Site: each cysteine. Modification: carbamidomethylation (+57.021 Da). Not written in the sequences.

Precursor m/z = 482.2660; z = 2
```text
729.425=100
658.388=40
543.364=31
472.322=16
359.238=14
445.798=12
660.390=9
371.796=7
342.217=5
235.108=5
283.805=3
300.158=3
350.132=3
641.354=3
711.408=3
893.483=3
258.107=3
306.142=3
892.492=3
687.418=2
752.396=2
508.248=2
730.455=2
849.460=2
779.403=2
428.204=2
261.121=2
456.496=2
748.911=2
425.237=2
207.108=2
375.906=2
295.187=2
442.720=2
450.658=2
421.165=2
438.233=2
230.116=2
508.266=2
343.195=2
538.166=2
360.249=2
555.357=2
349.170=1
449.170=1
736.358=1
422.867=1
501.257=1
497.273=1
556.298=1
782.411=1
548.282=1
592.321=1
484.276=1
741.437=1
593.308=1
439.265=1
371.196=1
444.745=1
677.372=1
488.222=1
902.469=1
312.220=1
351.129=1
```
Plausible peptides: {"AYADAILAR": 0.99}
PTMs: none
Mass error: -1.1 ppm
Intensity explained: 68%
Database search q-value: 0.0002
From protein: Glutathione S-transferase (CCNA_02167, A0A0H3C9Q2)
Position in protein: 186-194
Organism: Caulobacter vibrioides
Measured neutral mass: 962.517 Da
Residues whose order the peaks leave open: L7-R9
Fragment assignments: b2 = 235.108; internal-ADA = 258.107; b3 = 306.142; y3-NH3 = 342.217; internal-YAD = 350.132; y3 = 359.238; b4 = 421.165; y8-NH3^2 = 438.233; y4 = 472.322; y5 = 543.364; y6-NH3 = 641.354; y6 = 658.388; y7-H2O = 711.408; y7 = 729.425; y8 = 892.492

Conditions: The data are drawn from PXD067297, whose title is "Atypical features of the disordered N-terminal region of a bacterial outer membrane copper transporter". Derived from Caulobacter vibrioides NA1000. Sample details: strain: NA1000; medium: PYE. Enzymatic digestion was performed using trypsin. Acquired on timsTOF Pro.